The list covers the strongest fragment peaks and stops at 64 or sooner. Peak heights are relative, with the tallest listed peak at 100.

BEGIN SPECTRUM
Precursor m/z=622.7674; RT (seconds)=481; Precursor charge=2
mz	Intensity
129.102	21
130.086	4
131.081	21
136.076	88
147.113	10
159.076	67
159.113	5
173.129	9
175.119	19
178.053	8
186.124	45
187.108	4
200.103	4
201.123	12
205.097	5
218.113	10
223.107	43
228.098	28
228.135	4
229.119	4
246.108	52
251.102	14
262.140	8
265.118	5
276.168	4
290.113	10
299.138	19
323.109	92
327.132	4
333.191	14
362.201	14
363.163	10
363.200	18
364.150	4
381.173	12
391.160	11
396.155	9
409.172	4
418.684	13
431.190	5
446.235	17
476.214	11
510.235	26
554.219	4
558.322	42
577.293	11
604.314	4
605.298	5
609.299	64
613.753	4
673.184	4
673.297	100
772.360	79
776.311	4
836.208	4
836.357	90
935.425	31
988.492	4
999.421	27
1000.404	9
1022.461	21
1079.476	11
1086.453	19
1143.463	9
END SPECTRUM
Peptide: TGSYYYM[Oxidation]STR
Estimated confidence: confident, 99%
Mods: oxidation on M7; Elemental formula: C54H77N13O19S; Calculated monoisotopic mass: 1243.5179 Da; Precursor mass error: +1.9 ppm; Backbone bonds with an ion: 9 of 9; From protein: Protein DD3-3 (DD3-3, Q58A42); Species: Dictyostelium discoideum
Ions assigned: y1 (175.119), y2 (276.168), y3 (363.200), y4 (510.235), y5 (673.297), y6 (836.357), y6²⁺ (418.684), y7 (999.421), y8 (1086.453), y9 (1143.463), b2 (159.076), b3 (246.108), b4 (409.172), y4-CH4SO (446.235), y5-CH4SO (609.299), y6-CH4SO (772.360), y7-CH4SO (935.425), y8-CH4SO (1022.461), y9-CH4SO (1079.476), b3-H2O (228.098), b4-H2O (391.160), b5-H2O (554.219), a2 (131.081), a3 (218.113), a4 (381.173), p-H2O²⁺ (613.753), int(SY-CO) (223.107), int(SY) (251.102), int(YY-CO) (299.138), int(YY) (327.132), immonium Y (136.076)

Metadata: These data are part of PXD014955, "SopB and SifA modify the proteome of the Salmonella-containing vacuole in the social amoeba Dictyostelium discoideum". The study covers Dictyostelium discoideum and Salmonella enterica subsp. enterica serovar Typhimurium str. 14028S. The sample: fraction: gel slice 7. Digestion of the proteins employed trypsin. Measured on Q Exactive (HCD).